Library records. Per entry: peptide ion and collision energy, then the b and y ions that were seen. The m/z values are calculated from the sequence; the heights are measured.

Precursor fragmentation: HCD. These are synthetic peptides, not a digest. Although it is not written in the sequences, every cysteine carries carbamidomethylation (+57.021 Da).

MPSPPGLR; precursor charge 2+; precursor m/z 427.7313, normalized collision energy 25
mz 362.211 abund 100 <y(7)^2>
mz 723.415 abund 84 <y(7)>
mz 626.362 abund 66 <y(6)>
mz 539.330 abund 62 <y(5)>
mz 270.169 abund 58 <y(5)^2>
mz 442.277 abund 25 <y(4)>
mz 316.133 abund 20 <b(3)>
mz 229.101 abund 18 <b(2)>
mz 313.685 abund 7 <y(6)^2>
mz 221.642 abund 2 <y(4)^2>
mz 345.224 abund 2 <y(3)>
mz 175.119 abund 2 <y(1)>
mz 680.344 abund 1 <b(7)>

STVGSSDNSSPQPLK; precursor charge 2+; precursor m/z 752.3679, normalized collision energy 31
mz 1216.580 abund 100 <y(12)>
mz 357.250 abund 64 <y(3)>
mz 1072.527 abund 46 <y(10)>
mz 582.361 abund 44 <y(5)>
mz 1159.559 abund 34 <y(11)>
mz 658.328 abund 31 <y(13)^2>
mz 189.087 abund 30 <b(2)>
mz 985.495 abund 24 <y(9)>
mz 870.468 abund 23 <y(8)>
mz 756.425 abund 22 <y(7)>
mz 669.393 abund 21 <y(6)>
mz 1315.649 abund 16 <y(13)>
mz 147.113 abund 14 <y(1)>
mz 345.177 abund 10 <b(4)>
mz 608.794 abund 5 <y(12)^2>
mz 288.155 abund 4 <b(3)>
mz 1147.486 abund 4 <b(12)>
mz 432.209 abund 3 <b(5)>
mz 260.197 abund 3 <y(2)>
mz 580.283 abund 3 <y(11)^2>
mz 922.375 abund 2 <b(10)>
mz 835.343 abund 1 <b(9)>
mz 748.311 abund 1 <b(8)>
mz 634.268 abund 1 <b(7)>
mz 485.308 abund 1 <y(4)>

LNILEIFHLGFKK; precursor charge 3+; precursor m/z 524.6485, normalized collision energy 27
mz 672.906 abund 100 <y(11)^2>
mz 616.364 abund 92 <y(10)^2>
mz 228.134 abund 69 <b(2)>
mz 559.821 abund 66 <y(9)^2>
mz 729.927 abund 54 <y(12)^2>
mz 495.300 abund 16 <y(8)^2>
mz 341.218 abund 15 <b(3)>
mz 479.298 abund 7 <y(4)>
mz 876.509 abund 7 <y(7)>
mz 147.113 abund 7 <y(1)>
mz 438.758 abund 6 <y(7)^2>
mz 729.441 abund 4 <y(6)>
mz 592.382 abund 4 <y(5)>
mz 1118.636 abund 4 <y(9)>
mz 989.593 abund 3 <y(8)>
mz 583.345 abund 2 <b(5)>
mz 365.224 abund 2 <y(6)^2>
mz 275.208 abund 2 <y(2)>
mz 713.416 abund 2 <b(12)^2>
mz 1231.720 abund 1 <y(10)>
mz 422.276 abund 1 <y(3)>
mz 454.302 abund 1 <b(4)>
mz 490.782 abund 1 <b(8)^2>

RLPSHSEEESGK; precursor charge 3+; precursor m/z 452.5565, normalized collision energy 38
mz 454.277 abund 100 <b(4)>
mz 291.166 abund 44 <y(3)>
mz 339.688 abund 44 <b(6)^2>
mz 765.326 abund 40 <y(7)>
mz 147.113 abund 37 <y(1)>
mz 270.192 abund 35 <b(2)>
mz 204.134 abund 33 <y(2)>
mz 404.209 abund 32 <b(7)^2>
mz 296.172 abund 32 <b(5)^2>
mz 591.336 abund 29 <b(5)>
mz 468.730 abund 26 <b(8)^2>
mz 549.251 abund 10 <y(5)>
mz 533.252 abund 9 <b(9)^2>
mz 420.209 abund 8 <y(4)>

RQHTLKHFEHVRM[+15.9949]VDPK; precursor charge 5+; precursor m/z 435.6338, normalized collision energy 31
mz 244.166 abund 100 <y(2)>
mz 147.113 abund 25 <y(1)>
mz 422.226 abund 15 <b(3)>
mz 262.140 abund 8 <b(4)^2>
mz 211.617 abund 8 <b(3)^2>
mz 285.167 abund 7 <b(2)>
mz 393.212 abund 6 <b(9)^3>
mz 438.899 abund 6 <b(10)^3>
mz 523.274 abund 4 <b(4)>
mz 589.315 abund 4 <b(9)^2>
mz 636.358 abund 4 <b(5)>
mz 764.453 abund 3 <b(6)>
mz 523.955 abund 3 <b(12)^3>
mz 657.844 abund 3 <b(10)^2>
mz 451.259 abund 3 <b(7)^2>
mz 524.794 abund 2 <b(8)^2>
mz 644.332 abund 2 <b(15)^3>
mz 572.967 abund 2 <b(13)^3>
mz 673.351 abund 2 <y(16)^3>
mz 471.921 abund 2 <b(11)^3>
mz 499.266 abund 1 <y(8)^2>
mz 584.979 abund 1 <y(14)^3>
mz 705.851 abund 1 <y(11)^2>
mz 382.730 abund 1 <b(6)^2>
mz 318.682 abund 1 <b(5)^2>
mz 605.990 abund 1 <b(14)^3>
mz 350.198 abund 1 <b(8)^3>
mz 707.379 abund 1 <b(11)^2>
mz 430.737 abund 1 <y(7)^2>
mz 381.202 abund 1 <y(6)^2>
mz 359.193 abund 1 <y(3)>

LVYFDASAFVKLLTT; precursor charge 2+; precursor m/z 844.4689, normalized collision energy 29
mz 213.160 abund 100 <b(2)>
mz 221.113 abund 46 <y(2)>
mz 376.223 abund 39 <b(3)>
mz 575.376 abund 27 <y(5)>
mz 120.066 abund 11 <y(1)>
mz 979.582 abund 10 <y(9)>
mz 674.445 abund 9 <y(6)>
mz 1354.741 abund 8 <b(12)>
mz 1165.646 abund 8 <y(11)>
mz 821.513 abund 7 <y(7)>
mz 1312.715 abund 6 <y(12)>
mz 1475.778 abund 6 <y(13)>
mz 1050.619 abund 5 <y(10)>
mz 892.550 abund 5 <y(8)>
mz 1467.825 abund 5 <b(13)>
mz 638.318 abund 5 <b(5)>
mz 1113.562 abund 4 <b(10)>
mz 709.356 abund 4 <b(6)>
mz 1014.493 abund 4 <b(9)>
mz 867.425 abund 4 <b(8)>
mz 523.292 abund 3 <b(4)>
mz 334.197 abund 3 <y(3)>
mz 621.332 abund 3 <b(11)^2>
mz 1241.656 abund 2 <b(11)>
mz 677.874 abund 2 <b(12)^2>
mz 796.388 abund 2 <b(7)>
mz 447.281 abund 2 <y(4)>
mz 411.260 abund 1 <y(7)^2>

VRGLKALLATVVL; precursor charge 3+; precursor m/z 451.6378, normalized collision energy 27
mz 132.102 abund 100 <y(1)>
mz 561.872 abund 63 <b(11)^2>
mz 512.337 abund 37 <b(10)^2>
mz 231.170 abund 25 <y(2)>
mz 461.813 abund 19 <b(9)^2>
mz 738.498 abund 14 <b(7)>
mz 426.295 abund 14 <b(8)^2>
mz 611.406 abund 10 <b(12)^2>
mz 851.583 abund 8 <b(8)>
mz 922.620 abund 6 <b(9)>
mz 1122.736 abund 6 <b(11)>
mz 625.414 abund 6 <b(6)>
mz 554.377 abund 5 <b(5)>
mz 1023.667 abund 3 <b(10)>
mz 369.753 abund 2 <b(7)^2>
mz 256.177 abund 2 <b(2)>

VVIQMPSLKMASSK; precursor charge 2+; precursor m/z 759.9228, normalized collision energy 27
mz 948.518 abund 100 <y(9)>
mz 660.854 abund 52 <y(12)^2>
mz 1079.559 abund 32 <y(10)>
mz 199.144 abund 30 <b(2)>
mz 1207.617 abund 20 <y(11)>
mz 440.287 abund 16 <b(4)>
mz 604.312 abund 12 <y(11)^2>
mz 571.327 abund 12 <b(5)>
mz 710.389 abund 11 <y(13)^2>
mz 312.228 abund 11 <b(3)>
mz 1320.701 abund 10 <y(12)>
mz 540.283 abund 6 <y(10)^2>
mz 147.113 abund 5 <y(1)>
mz 321.177 abund 5 <y(3)>
mz 234.145 abund 4 <y(2)>
mz 651.349 abund 4 <y(6)>
mz 523.254 abund 3 <y(5)>
mz 392.214 abund 3 <y(4)>
mz 474.763 abund 2 <y(9)^2>
mz 851.466 abund 2 <y(8)>
mz 764.433 abund 2 <y(7)>
mz 1198.669 abund 2 <b(11)>

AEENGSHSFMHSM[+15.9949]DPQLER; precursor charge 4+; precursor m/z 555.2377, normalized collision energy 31
mz 642.357 abund 100 <y(5)>
mz 673.288 abund 58 <y(17)^3>
mz 201.087 abund 53 <b(2)>
mz 716.302 abund 33 <y(18)^3>
mz 630.274 abund 31 <y(16)^3>
mz 630.279 abund 31 <y(10)^2>
mz 747.329 abund 22 <y(12)^2>
mz 592.259 abund 19 <y(15)^3>
mz 175.119 abund 18 <y(1)>
mz 417.246 abund 14 <y(3)>
mz 321.682 abund 13 <y(5)^2>
mz 991.451 abund 13 <y(8)>
mz 757.384 abund 12 <y(6)>
mz 544.242 abund 11 <y(13)^3>
mz 887.885 abund 11 <y(15)^2>
mz 815.859 abund 6 <y(13)^2>
mz 904.419 abund 5 <y(7)>
mz 564.759 abund 5 <y(9)^2>
mz 859.375 abund 4 <y(14)^2>
mz 304.162 abund 4 <y(2)>
mz 573.252 abund 4 <y(14)^3>
mz 614.246 abund 3 <b(11)^2>

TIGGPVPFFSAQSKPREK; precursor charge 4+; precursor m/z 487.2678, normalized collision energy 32
mz 711.380 abund 100 <y(12)^2>
mz 589.320 abund 95 <y(10)^2>
mz 529.309 abund 77 <y(4)>
mz 662.854 abund 67 <y(11)^2>
mz 147.113 abund 63 <y(1)>
mz 215.139 abund 42 <b(2)>
mz 515.786 abund 42 <y(9)^2>
mz 329.182 abund 40 <b(4)>
mz 744.436 abund 38 <y(6)>
mz 474.589 abund 33 <y(12)^3>
mz 426.235 abund 21 <b(5)>
mz 657.404 abund 18 <y(5)>
mz 872.495 abund 18 <y(7)>
mz 943.532 abund 12 <y(8)>
mz 472.270 abund 11 <y(8)^2>
mz 525.303 abund 9 <b(6)>